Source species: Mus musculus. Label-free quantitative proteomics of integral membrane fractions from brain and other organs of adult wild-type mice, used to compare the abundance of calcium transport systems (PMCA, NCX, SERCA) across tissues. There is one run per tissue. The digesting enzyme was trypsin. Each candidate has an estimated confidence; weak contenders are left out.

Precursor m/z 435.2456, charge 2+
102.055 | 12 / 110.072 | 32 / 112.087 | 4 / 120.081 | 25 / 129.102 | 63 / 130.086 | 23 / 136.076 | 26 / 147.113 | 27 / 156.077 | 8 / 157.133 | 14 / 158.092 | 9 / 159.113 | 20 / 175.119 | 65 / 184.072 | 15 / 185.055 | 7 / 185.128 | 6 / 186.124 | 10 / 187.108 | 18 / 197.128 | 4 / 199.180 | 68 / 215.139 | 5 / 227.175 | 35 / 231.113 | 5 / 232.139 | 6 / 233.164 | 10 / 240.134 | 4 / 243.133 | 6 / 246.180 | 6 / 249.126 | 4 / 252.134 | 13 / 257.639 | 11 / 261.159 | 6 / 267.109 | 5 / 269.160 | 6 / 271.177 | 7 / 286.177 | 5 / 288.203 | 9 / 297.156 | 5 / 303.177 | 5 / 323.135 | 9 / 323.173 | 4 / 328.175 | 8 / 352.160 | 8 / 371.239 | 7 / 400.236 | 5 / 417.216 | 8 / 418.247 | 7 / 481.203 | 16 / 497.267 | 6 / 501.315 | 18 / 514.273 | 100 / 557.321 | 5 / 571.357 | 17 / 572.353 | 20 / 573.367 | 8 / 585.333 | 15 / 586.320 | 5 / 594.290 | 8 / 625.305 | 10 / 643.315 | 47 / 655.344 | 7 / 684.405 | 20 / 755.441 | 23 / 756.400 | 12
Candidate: LLEPNAGR
ID confidence: very high, 99%
Molecular formula: C37H64N12O12
Theoretical neutral mass: 868.4767 Da
Intensity explained: 40%
Backbone bonds with an ion: 7 of 7
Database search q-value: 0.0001
Fragment assignments: 514.27 [y5] | 199.18 [a2] | 175.12 [y1] | 643.32 [y6] | 227.18 [b2] | 102.06 [imm. E] | 756.40 [y7] | 257.64 [y5(2+)] | 625.31 [y6-H2O] | 158.09 [y1-NH3] | 417.22 [y4] | 232.14 [y2] | 303.18 [y3] | 112.09 [imm. R-NH3] | 249.13 [y5-NH3(2+)]